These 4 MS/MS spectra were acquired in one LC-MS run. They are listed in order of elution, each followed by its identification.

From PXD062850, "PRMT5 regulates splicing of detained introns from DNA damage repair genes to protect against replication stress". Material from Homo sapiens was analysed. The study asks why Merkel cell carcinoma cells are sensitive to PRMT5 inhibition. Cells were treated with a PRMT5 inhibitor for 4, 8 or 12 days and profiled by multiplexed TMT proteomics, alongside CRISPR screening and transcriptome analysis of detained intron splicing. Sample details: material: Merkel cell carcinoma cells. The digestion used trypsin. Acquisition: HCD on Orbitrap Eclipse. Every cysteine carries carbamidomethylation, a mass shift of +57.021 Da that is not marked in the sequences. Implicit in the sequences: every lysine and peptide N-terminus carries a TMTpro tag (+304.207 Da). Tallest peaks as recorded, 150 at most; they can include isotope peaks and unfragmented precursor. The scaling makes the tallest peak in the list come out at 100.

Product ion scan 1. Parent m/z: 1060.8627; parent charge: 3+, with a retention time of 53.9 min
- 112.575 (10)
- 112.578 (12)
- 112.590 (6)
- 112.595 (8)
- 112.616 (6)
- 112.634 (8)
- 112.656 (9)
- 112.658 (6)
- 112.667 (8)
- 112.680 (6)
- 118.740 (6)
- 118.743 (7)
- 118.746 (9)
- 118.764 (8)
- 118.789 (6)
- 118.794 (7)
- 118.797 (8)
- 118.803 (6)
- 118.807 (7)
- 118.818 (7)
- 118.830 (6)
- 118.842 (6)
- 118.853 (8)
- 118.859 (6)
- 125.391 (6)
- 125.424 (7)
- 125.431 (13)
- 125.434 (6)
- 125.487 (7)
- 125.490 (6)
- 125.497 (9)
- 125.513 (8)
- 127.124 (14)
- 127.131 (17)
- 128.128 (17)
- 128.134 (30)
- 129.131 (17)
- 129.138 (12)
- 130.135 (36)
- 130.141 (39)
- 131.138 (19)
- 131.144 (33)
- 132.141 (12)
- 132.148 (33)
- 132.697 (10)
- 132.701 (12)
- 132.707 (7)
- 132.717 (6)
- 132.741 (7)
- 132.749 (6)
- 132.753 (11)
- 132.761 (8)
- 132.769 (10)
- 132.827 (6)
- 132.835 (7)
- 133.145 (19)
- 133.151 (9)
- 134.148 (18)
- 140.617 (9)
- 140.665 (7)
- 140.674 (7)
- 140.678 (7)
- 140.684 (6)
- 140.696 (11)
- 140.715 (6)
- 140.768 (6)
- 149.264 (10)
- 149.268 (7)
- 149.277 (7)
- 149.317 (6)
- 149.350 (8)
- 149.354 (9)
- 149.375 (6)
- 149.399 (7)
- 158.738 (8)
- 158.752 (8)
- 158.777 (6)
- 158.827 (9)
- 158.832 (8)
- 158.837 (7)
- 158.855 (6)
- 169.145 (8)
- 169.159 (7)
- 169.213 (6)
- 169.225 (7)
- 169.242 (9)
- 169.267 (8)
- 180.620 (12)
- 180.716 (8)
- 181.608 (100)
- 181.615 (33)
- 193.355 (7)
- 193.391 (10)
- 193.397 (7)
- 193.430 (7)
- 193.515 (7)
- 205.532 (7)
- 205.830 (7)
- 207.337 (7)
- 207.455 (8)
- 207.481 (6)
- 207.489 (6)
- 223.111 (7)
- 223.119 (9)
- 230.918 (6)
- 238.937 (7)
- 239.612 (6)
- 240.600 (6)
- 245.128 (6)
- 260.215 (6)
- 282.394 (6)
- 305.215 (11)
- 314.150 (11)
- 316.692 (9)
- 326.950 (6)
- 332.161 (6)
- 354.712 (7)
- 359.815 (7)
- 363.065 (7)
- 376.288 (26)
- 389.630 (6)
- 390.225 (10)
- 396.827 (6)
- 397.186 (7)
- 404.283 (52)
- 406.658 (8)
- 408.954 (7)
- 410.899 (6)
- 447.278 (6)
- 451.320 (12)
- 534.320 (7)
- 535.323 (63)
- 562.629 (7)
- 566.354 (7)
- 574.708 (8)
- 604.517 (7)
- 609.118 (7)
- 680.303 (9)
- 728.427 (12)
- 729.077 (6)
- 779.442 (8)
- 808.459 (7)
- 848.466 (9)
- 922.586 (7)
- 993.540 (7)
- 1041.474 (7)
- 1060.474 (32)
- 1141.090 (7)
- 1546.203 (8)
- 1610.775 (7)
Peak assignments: 451.320 [y1]; 728.427 [y3]; 993.540 [y5]; 404.283 [b1]; 535.323 [b2]; 779.442 [b4]; 848.466 [b5-H2O]; 376.288 [a1]; 305.215 [tag ion]; 127.124 [tag reporter]; 127.131 [tag reporter]; 128.128 [tag reporter]; 128.134 [tag reporter]; 129.131 [tag reporter]; 129.138 [tag reporter]; 130.135 [tag reporter]; 130.141 [tag reporter]; 131.138 [tag reporter]; 131.144 [tag reporter]; 132.141 [tag reporter]; 132.148 [tag reporter]; 133.145 [tag reporter]; 133.151 [tag reporter]; 134.148 [tag reporter]
Matches:
- VMPFSTACNTPLSNFESHQNYK (prob. 90%)
Mods: only the fixed ones; Error: -0.1 ppm; Cleavages seen: 6 of 21; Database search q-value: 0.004

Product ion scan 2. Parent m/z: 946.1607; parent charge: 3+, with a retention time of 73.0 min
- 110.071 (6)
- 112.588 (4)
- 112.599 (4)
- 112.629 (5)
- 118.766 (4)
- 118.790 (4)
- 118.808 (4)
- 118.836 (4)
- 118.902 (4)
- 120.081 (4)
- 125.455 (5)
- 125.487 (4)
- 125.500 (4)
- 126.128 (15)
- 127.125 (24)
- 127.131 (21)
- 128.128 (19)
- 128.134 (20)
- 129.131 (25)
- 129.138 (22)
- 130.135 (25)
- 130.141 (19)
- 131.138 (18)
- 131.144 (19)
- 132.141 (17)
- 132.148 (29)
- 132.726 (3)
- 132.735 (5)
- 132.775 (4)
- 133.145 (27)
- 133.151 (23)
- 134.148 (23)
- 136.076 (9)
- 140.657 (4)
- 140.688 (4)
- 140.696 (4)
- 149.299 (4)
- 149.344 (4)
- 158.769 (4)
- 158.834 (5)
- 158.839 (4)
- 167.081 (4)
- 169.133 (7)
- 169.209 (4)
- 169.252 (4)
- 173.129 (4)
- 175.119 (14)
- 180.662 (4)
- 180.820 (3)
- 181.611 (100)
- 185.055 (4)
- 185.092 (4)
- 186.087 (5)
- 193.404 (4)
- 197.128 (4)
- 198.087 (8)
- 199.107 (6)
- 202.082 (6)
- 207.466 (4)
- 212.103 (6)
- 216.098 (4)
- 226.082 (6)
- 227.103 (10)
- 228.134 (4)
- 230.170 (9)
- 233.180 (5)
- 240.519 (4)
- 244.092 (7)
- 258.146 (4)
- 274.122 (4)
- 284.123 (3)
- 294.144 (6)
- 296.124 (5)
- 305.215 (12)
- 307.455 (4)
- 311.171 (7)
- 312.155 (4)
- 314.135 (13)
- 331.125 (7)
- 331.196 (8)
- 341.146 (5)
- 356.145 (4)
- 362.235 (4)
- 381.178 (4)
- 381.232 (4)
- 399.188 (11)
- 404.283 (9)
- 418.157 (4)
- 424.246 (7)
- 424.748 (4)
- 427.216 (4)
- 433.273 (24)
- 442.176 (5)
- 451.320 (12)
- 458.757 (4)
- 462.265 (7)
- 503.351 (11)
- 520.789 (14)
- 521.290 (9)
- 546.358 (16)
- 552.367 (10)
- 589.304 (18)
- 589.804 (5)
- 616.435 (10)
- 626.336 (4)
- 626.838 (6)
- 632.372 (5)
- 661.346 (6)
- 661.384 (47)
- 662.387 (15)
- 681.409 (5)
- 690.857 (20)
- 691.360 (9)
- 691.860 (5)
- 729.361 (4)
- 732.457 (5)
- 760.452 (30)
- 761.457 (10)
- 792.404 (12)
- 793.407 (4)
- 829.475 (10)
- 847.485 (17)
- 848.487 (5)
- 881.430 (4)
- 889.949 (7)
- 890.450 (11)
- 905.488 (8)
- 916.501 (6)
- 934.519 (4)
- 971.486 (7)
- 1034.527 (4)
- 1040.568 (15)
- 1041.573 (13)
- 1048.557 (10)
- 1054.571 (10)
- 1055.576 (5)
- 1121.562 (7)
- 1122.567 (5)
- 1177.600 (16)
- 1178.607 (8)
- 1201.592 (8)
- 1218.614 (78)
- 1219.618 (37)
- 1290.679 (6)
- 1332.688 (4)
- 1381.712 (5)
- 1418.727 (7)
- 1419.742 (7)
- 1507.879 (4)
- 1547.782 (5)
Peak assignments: 175.119 [y1]; 462.265 [y4]; 632.372 [y6]; 792.404 [y7]; 905.488 [y8]; 1034.527 [y9]; 1121.562 [y10]; 1218.614 [y11]; 433.273 [b1]; 546.358 [b2]; 661.384 [b3]; 760.452 [b4]; 847.485 [b5]; 934.519 [b6]; 1048.557 [b7]; 1177.600 [b8]; 1290.679 [b9]; 1201.592 [y11-NH3]; 829.475 [b5-H2O]; 916.501 [b6-H2O]; 732.457 [a4]; 1418.727 [p²⁺]; 258.146 [internal GLS]; 296.124 [internal PSE-H2O]; 314.135 [internal PSE]; 331.125 [internal SNE]; 418.157 [internal SSNE]; 427.216 [internal LPSE]; 305.215 [tag ion]; 126.128 [tag reporter]; 127.125 [tag reporter]; 127.131 [tag reporter]; 128.128 [tag reporter]; 128.134 [tag reporter]; 129.131 [tag reporter]; 129.138 [tag reporter]; 130.135 [tag reporter]; 130.141 [tag reporter]; 131.138 [tag reporter]; 131.144 [tag reporter]; 132.141 [tag reporter]; 132.148 [tag reporter]; 133.145 [tag reporter]; 133.151 [tag reporter]; 134.148 [tag reporter]; 662.387 [b3 isotope]; 761.457 [b4 isotope]; 793.407 [y7 isotope]; 848.487 [b5 isotope]; 1122.567 [y10 isotope]; 1178.607 [b8 isotope]; 1219.618 [y11 isotope]
Matches:
- QLDVSSNELQSLPSELCGLSSLR (prob. 99%)
Mods: only the fixed ones; Error: -0.2 ppm; Cleavages seen: 17 of 22; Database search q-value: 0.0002

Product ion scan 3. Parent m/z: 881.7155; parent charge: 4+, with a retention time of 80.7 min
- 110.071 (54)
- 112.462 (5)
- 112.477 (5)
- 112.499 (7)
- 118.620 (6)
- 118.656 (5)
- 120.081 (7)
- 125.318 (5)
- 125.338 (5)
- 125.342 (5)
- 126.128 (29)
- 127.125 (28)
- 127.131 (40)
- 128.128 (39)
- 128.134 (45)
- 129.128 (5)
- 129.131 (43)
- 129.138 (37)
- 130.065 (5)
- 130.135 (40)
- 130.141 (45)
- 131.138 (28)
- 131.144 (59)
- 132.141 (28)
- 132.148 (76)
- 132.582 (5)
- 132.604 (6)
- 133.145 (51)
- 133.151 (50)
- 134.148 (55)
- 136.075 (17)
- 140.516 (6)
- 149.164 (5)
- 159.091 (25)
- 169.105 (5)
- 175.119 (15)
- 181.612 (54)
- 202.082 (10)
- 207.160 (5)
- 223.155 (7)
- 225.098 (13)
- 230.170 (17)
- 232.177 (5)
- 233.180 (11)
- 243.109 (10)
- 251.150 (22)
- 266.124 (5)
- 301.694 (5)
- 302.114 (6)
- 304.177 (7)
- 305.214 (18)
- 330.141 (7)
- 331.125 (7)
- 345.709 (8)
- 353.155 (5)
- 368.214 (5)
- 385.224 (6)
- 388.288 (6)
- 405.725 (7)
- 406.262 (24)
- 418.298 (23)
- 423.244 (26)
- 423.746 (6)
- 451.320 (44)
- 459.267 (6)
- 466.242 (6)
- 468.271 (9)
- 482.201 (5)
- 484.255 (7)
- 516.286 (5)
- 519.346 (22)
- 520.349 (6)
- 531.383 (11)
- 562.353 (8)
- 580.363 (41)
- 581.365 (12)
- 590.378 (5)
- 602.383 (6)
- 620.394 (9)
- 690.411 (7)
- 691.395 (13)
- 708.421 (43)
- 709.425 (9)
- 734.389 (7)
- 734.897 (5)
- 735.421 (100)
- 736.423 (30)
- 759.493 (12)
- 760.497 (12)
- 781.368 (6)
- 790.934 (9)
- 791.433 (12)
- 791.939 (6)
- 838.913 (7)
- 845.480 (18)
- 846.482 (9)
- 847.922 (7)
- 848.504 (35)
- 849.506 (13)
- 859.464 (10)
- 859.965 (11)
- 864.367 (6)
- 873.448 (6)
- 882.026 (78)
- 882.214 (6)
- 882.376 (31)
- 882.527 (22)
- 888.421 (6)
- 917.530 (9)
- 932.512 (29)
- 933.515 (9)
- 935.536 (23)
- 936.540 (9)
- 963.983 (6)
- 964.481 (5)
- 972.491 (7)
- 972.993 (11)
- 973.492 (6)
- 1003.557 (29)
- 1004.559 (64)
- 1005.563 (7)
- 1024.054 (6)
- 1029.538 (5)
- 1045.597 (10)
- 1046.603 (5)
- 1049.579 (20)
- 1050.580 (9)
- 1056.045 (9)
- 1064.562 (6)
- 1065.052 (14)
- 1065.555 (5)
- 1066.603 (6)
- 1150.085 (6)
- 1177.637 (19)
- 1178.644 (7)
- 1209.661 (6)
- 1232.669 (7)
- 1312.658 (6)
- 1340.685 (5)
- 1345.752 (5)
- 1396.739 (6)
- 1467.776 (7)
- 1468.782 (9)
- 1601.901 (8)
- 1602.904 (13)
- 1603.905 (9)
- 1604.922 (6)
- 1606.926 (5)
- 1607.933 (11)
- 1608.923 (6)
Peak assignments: 451.320 [y1]; 580.363 [y2]; 708.421 [y3]; 845.480 [y4]; 423.244 [y4²⁺]; 932.512 [y5]; 1045.597 [y6]; 1396.739 [y9]; 1467.776 [y10]; 734.389 [y10²⁺]; 790.934 [y11²⁺]; 859.464 [y12²⁺]; 406.262 [b1]; 519.346 [b2]; 620.394 [b3]; 735.421 [b4]; 848.504 [b5]; 935.536 [b6]; 1049.579 [b7]; 1177.637 [b8]; 972.491 [b14²⁺]; 1064.562 [b16²⁺]; 562.353 [y2-H2O]; 690.411 [y3-H2O]; 691.395 [y3-NH3]; 345.709 [y3-H2O²⁺]; 602.383 [b3-H2O]; 917.530 [b6-H2O]; 963.983 [b14-NH3²⁺]; 1056.045 [b16-NH3²⁺]; 202.082 [internal SN]; 223.155 [internal LH-CO]; 225.098 [internal SH]; 243.109 [internal NQ]; 251.150 [internal LH]; 266.124 [internal HQ]; 302.114 [internal WD]; 330.141 [internal SNQ]; 331.125 [internal DNT]; 353.155 [internal SHQ]; 466.242 [internal NTLH]; 482.201 [internal SHQE]; 110.071 [Imm-H]; 136.075 [Imm-Y]; 159.091 [Imm-W]; 305.214 [tag ion]; 126.128 [tag reporter]; 127.125 [tag reporter]; 127.131 [tag reporter]; 128.128 [tag reporter]; 128.134 [tag reporter]; 129.128 [tag reporter]; 129.131 [tag reporter]; 129.138 [tag reporter]; 130.135 [tag reporter]; 130.141 [tag reporter]; 131.138 [tag reporter]; 131.144 [tag reporter]; 132.141 [tag reporter]; 132.148 [tag reporter]; 133.145 [tag reporter]; 133.151 [tag reporter]; 134.148 [tag reporter]; 423.746 [y4²⁺ isotope]; 520.349 [b2 isotope]; 581.365 [y2 isotope]; 709.425 [y3 isotope]; 734.897 [y10²⁺ isotope]; 736.423 [b4 isotope]; 791.433 [y11²⁺ isotope]; 791.939 [y11²⁺ 2nd isotope]; 846.482 [y4 isotope]; 849.506 [b5 isotope]; 859.965 [y12²⁺ isotope]; 933.515 [y5 isotope]; 936.540 [b6 isotope]; 964.481 [b14-NH3²⁺ isotope]; 972.993 [b14²⁺ isotope]; 973.492 [b14²⁺ 2nd isotope]; 1046.603 [y6 isotope]; 1050.580 [b7 isotope]; 1178.644 [b8 isotope]; 1468.782 [y10 isotope]
Matches:
- TLTDISNQWDNTLHLASTYLSHQEK (prob. 99%)
Mods: only the fixed ones; Error: +2.5 ppm; Cleavages seen: 18 of 24; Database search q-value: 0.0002

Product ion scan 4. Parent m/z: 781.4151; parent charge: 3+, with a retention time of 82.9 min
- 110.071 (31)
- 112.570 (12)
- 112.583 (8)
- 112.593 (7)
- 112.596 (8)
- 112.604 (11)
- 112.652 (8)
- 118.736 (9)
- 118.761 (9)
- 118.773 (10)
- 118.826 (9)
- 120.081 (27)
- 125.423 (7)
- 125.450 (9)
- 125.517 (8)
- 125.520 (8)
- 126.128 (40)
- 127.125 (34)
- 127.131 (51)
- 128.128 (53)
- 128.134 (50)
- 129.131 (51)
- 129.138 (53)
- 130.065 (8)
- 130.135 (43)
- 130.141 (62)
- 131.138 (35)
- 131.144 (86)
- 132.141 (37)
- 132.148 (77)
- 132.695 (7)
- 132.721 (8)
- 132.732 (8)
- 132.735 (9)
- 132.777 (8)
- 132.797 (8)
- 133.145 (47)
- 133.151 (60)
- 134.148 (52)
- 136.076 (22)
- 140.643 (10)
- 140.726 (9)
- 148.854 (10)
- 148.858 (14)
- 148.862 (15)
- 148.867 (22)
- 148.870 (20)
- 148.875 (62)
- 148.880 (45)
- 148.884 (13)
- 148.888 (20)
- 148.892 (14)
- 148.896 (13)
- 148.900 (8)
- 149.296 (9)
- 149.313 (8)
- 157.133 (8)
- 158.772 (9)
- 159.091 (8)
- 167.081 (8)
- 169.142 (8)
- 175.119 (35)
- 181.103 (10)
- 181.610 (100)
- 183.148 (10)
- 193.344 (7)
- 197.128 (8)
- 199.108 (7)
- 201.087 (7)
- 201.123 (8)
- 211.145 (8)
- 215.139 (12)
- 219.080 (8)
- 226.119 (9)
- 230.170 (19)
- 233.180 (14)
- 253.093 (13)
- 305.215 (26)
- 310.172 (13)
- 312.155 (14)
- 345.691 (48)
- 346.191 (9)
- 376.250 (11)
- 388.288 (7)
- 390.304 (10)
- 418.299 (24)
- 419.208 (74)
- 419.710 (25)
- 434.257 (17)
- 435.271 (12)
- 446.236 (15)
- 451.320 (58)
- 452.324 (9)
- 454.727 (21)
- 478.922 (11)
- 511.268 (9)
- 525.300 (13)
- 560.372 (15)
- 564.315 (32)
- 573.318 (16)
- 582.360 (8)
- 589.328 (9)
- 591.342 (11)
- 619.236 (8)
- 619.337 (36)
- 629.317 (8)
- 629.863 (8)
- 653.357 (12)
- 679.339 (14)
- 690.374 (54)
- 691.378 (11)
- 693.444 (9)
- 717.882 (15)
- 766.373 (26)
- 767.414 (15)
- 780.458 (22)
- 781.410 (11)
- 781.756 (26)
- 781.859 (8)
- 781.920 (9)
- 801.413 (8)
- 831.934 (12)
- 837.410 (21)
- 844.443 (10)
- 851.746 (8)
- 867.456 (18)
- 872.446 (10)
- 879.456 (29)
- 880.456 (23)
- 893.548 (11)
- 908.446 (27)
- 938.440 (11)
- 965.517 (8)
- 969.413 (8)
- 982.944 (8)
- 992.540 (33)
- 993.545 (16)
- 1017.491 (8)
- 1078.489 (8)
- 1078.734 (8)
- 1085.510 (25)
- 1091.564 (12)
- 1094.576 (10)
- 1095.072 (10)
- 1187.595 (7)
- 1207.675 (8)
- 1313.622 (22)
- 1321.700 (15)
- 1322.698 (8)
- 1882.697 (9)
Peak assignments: 175.119 [y1]; 435.271 [y3]; 564.315 [y4]; 679.339 [y5]; 766.373 [y6]; 879.456 [y7]; 992.540 [y8]; 1321.700 [y11]; 376.250 [b1]; 619.337 [b3]; 690.374 [b4]; 837.410 [b5]; 908.446 [b6]; 844.443 [b6-CH4SO]; 591.342 [a3]; 880.456 [a6]; 781.410 [p³⁺]; 120.081 [Imm-F]; 305.215 [tag ion]; 126.128 [tag reporter]; 127.125 [tag reporter]; 127.131 [tag reporter]; 128.128 [tag reporter]; 128.134 [tag reporter]; 129.131 [tag reporter]; 129.138 [tag reporter]; 130.135 [tag reporter]; 130.141 [tag reporter]; 131.138 [tag reporter]; 131.144 [tag reporter]; 132.141 [tag reporter]; 132.148 [tag reporter]; 133.145 [tag reporter]; 133.151 [tag reporter]; 134.148 [tag reporter]; 691.378 [b4 isotope]; 993.545 [y8 isotope]; 1322.698 [y11 isotope]
Matches:
- ANEAM[+15.9949]AIDTLLISDELFR (prob. 99%)
Mods: oxidation on M5; Error: +3.2 ppm; Cleavages seen: 13 of 17; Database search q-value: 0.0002